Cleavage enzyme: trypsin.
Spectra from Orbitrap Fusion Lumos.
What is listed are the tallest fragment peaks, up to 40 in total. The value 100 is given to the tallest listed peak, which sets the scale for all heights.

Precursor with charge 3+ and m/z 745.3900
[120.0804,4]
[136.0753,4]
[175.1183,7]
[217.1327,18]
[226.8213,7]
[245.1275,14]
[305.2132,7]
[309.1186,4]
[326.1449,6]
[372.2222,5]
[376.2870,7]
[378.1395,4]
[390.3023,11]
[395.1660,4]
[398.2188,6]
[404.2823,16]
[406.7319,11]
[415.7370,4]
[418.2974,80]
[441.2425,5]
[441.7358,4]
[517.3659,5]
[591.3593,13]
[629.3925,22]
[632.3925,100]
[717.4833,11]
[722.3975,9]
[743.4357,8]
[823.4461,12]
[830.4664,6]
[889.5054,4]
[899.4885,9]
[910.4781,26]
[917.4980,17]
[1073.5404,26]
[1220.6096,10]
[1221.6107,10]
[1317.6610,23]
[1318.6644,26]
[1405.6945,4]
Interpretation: [TMTpro]-LPNNSSPFYSTMGFLVR (confident, 99%)
PTMs: a TMTpro tag on the N-terminus; Molecular formula: C96[13C]7H157N23[15N]2O28S; Theoretical neutral mass: 2233.1526 Da; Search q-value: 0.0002; Precursor neutral mass: 2233.148 Da; Stretches of unproven order: P2-N3, G13-V16
Ions assigned:
[120.0804,4] F immonium
[136.0753,4] Y immonium
[175.1183,7] y1
[217.1327,18] internal PF-28
[226.8213,7] none
[245.1275,14] internal PF
[305.2132,7] tag ion
[309.1186,4] none
[326.1449,6] internal PNN
[372.2222,5] none
[376.2870,7] none
[378.1395,4] none
[390.3023,11] a1
[395.1660,4] none
[398.2188,6] none
[404.2823,16] none
[406.7319,11] none
[415.7370,4] none
[418.2974,80] b1
[441.2425,5] none
[441.7358,4] none
[517.3659,5] none
[591.3593,13] y5
[629.3925,22] b3
[632.3925,100] none
[717.4833,11] none
[722.3975,9] y6
[743.4357,8] b4
[823.4461,12] y7
[830.4664,6] b5
[889.5054,4] a6
[899.4885,9] b6-18
[910.4781,26] y8
[917.4980,17] b6
[1073.5404,26] y9
[1220.6096,10] y10
[1221.6107,10] y10 M+1
[1317.6610,23] y11
[1318.6644,26] y11 M+1
[1405.6945,4] none